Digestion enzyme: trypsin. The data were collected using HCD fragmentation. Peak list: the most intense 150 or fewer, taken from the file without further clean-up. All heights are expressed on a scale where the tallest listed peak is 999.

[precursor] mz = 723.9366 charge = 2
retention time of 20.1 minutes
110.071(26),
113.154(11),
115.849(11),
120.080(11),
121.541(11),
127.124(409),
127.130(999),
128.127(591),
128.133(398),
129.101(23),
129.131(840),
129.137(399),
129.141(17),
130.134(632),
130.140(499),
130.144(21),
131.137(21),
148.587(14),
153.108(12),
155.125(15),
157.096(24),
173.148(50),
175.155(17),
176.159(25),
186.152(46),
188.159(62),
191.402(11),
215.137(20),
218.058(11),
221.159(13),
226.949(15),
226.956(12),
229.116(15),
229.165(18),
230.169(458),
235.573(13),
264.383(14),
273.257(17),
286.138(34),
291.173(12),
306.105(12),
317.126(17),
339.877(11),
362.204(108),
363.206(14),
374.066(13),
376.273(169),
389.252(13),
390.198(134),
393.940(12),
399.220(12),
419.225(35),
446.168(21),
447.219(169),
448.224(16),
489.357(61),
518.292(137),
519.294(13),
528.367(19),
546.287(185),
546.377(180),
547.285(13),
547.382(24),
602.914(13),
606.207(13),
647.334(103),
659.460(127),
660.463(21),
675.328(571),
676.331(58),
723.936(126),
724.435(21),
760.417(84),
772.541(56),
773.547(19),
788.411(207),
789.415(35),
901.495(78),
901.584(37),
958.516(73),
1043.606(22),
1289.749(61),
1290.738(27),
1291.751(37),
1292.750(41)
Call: (tmt)-C(cam)GVEIIGLK(tmt) [0.99]
PTMs: a TMT 6/10/11-plex tag on the N-terminus, carbamidomethylation on C1 and a TMT 6/10/11-plex tag on K9
Theoretical neutral mass: 1445.8682 Da
Explained intensity: 91%
Bonds covered: 8 of 8
Measured neutral mass: 1445.859 Da
Fragment annotation: 127.124 = reporter ion, 127.130 = reporter ion, 128.127 = reporter ion, 128.133 = reporter ion, 129.101 = int(GV-CO), 129.131 = reporter ion, 129.137 = reporter ion, 129.141 = reporter ion, 130.134 = reporter ion, 130.140 = reporter ion, 130.144 = reporter ion, 131.137 = reporter ion, 157.096 = int(GV), 229.116 = int(VE), 230.169 = tag ion, 286.138 = int(GVE), 362.204 = a1, 363.206 = a1 isotope, 376.273 = y1, 390.198 = b1, 399.220 = int(GVEI), 419.225 = a2, 447.219 = b2, 448.224 = b2 isotope, 489.357 = y2, 518.292 = a3, 519.294 = a3 isotope, 528.367 = y3-H2O, 546.287 = b3, 546.377 = y3, 547.285 = b3 isotope, 547.382 = y3 isotope, 647.334 = a4, 659.460 = y4, 660.463 = y4 isotope, 675.328 = b4, 676.331 = b4 isotope, 723.936 = p^2+, 724.435 = p^2+ isotope, 760.417 = a5, 772.541 = y5, 773.547 = y5 isotope, 788.411 = b5, 789.415 = b5 isotope, 901.495 = b6, 901.584 = y6, 958.516 = b7